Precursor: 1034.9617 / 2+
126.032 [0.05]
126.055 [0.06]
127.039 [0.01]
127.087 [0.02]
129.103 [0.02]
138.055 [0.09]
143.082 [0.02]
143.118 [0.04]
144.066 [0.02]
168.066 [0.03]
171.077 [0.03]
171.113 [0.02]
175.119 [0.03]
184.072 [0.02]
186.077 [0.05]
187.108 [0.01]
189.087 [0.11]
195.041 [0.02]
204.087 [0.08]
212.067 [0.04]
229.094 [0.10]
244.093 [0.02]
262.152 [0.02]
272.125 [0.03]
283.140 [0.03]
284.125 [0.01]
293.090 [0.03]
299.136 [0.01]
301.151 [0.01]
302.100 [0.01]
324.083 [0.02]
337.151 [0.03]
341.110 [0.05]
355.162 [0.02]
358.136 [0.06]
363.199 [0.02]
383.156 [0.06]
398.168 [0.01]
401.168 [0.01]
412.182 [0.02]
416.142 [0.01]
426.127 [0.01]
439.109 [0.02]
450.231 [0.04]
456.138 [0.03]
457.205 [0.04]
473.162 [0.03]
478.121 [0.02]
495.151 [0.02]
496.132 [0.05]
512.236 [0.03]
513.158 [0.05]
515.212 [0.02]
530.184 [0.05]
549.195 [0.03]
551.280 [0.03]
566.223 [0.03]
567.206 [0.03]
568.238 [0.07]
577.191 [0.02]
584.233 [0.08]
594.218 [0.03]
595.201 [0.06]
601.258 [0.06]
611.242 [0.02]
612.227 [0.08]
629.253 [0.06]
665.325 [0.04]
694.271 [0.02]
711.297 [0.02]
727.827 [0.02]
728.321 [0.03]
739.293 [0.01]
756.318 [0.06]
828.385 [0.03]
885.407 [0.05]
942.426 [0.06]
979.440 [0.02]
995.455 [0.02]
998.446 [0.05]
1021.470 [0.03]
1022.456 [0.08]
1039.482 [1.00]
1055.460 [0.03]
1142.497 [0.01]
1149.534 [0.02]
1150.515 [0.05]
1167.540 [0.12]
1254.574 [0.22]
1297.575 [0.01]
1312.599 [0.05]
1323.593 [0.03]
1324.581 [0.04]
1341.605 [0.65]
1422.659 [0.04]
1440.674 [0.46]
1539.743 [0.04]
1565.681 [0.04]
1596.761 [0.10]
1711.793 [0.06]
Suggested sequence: NNEDGVVSSQPGGYNTSTSR
Match confidence: 0.99
Close rivals: -
Modified residues: none
Elemental formula: C82H129N27O36
Precursor error: -0.2 ppm
Matched intensity: 72%
Bond coverage: 18 of 19
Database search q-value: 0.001
From protein: Synaptosomal-associated protein (A0A913XLQ9)
Location: 111-130
Fragment ions:
mz,ion
171.077,internal-TS-H2O
175.119,y1
187.108,internal-VS
189.087,internal-TS
212.067,b2-NH3
229.094,b2
244.093,internal-NE
262.152,y2
272.125,internal-DGV
283.140,internal-QPG
302.100,internal-EDG
341.110,b3-NH3
358.136,b3
363.199,y3
401.168,internal-EDGV
416.142,internal-NEDG
450.231,y4
456.138,b4-NH3
473.162,b4
513.158,b5-NH3
530.184,b5
551.280,y5
601.258,a6
611.242,b6-H2O
612.227,b6-NH3
629.253,b6
665.325,y6
711.297,b7-NH3
728.321,b7
828.385,y7
885.407,y8
942.426,y9
1021.470,y10-H2O
1022.456,y10-NH3
1039.482,y10
1149.534,y11-H2O
1150.515,y11-NH3
1167.540,y11
1254.574,y12
1323.593,y13-H2O
1324.581,y13-NH3
1341.605,y13
1422.659,y14-H2O
1440.674,y14
1539.743,y15
1596.761,y16
1711.793,y17

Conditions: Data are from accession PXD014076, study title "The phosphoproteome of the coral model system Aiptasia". The sample comes from Exaiptasia diaphana. The sample: material: whole anemones; extract: TiO2 phosphopeptide enrichment after high pH fractionation. For digestion, trypsin was used. Where isotope peaks gave a fragment's charge, it was converted to its singly charged m/z.